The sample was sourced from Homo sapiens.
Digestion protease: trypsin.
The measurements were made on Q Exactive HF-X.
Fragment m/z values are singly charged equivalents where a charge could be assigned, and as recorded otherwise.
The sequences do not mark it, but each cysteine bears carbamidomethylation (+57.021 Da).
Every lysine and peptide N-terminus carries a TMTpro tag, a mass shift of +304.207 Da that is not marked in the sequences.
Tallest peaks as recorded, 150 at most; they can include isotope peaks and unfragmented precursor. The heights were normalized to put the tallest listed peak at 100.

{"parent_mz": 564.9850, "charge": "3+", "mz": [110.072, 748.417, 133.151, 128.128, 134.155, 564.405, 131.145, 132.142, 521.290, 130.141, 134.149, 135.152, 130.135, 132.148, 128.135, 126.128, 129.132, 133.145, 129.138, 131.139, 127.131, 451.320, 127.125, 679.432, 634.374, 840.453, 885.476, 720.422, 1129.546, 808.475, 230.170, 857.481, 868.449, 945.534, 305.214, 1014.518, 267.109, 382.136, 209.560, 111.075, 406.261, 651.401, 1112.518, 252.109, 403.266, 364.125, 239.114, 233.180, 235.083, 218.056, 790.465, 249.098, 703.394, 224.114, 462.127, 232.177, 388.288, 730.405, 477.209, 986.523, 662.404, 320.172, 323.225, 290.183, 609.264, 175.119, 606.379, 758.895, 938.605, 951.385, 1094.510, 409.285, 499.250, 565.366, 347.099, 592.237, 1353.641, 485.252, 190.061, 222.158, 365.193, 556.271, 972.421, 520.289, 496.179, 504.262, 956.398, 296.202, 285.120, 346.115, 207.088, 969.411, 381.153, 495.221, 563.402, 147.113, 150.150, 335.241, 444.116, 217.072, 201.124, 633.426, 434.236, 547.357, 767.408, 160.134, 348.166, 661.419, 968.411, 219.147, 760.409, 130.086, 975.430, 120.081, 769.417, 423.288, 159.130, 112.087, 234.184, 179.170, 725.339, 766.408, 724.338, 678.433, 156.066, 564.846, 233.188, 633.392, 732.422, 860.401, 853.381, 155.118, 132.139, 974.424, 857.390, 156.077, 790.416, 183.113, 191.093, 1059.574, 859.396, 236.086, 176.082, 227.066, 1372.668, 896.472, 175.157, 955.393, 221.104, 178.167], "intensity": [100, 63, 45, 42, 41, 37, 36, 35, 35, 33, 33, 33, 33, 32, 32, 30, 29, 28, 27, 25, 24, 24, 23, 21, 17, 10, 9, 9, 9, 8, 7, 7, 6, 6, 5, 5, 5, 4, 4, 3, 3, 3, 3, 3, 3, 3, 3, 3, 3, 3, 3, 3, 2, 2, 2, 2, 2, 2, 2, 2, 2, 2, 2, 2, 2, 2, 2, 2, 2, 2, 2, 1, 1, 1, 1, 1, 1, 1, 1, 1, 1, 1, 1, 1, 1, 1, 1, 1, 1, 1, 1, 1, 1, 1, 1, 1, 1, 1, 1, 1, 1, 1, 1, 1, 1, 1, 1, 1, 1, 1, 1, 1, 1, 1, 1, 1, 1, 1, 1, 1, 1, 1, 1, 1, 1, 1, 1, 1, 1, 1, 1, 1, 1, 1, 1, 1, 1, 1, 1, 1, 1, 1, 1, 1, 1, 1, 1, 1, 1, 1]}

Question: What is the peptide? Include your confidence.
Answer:
1. TDLNHEN(+0.98)LK (confidence 0.99)

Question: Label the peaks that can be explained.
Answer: 110.072 -> immonium H, 111.075 -> immonium H 13C, 126.128 -> tag reporter, 127.125 -> tag reporter, 127.131 -> tag reporter, 128.128 -> tag reporter, 128.135 -> tag reporter, 129.132 -> tag reporter, 129.138 -> tag reporter, 130.135 -> tag reporter, 130.141 -> tag reporter, 131.139 -> tag reporter, 131.145 -> tag reporter, 132.139 -> tag reporter, 132.142 -> tag reporter, 132.148 -> tag reporter, 133.145 -> tag reporter, 133.151 -> tag reporter, 134.149 -> tag reporter, 134.155 -> tag reporter, 135.152 -> tag reporter, 224.114 -> int NH-CO, 239.114 -> int HE-CO, 249.098 -> int HE-H2O, 252.109 -> int NH, 267.109 -> int HE, 305.214 -> tag ion, 364.125 -> int HEN(+0.98)-H2O, 365.193 -> int LNH, 381.153 -> int NHE, 382.136 -> int HEN(+0.98), 406.261 -> b1, 434.236 -> b5-H2O^2+, 451.320 -> y1, 495.221 -> int HEN(+0.98)L, 496.179 -> int NHEN(+0.98), 499.250 -> b6-NH3^2+, 521.290 -> b2, 556.271 -> b7-H2O^2+, 606.379 -> a3, 634.374 -> b3, 661.419 -> y3-H2O, 662.404 -> y3-NH3, 679.432 -> y3, 720.422 -> a4, 730.405 -> b4-H2O, 748.417 -> b4, 790.465 -> y4-H2O, 808.475 -> y4, 857.481 -> a5, 868.449 -> b5-NH3, 885.476 -> b5, 945.534 -> y5, 986.523 -> a6, 1014.518 -> b6, 1059.574 -> y6, 1112.518 -> b7-NH3, 1129.546 -> b7

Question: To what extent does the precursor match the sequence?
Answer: Theory gives m/z 564.9853; the error is then -0.5 ppm.

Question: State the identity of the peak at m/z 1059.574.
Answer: That peak, m/z 1059.574, is y6: the last 6 residues (NHENLK), charge 1+.

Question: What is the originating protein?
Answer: Creatine kinase M-type (CKM, P06732), residues 108 to 116.

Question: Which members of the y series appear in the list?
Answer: y1, y3, y4, y5 and y6.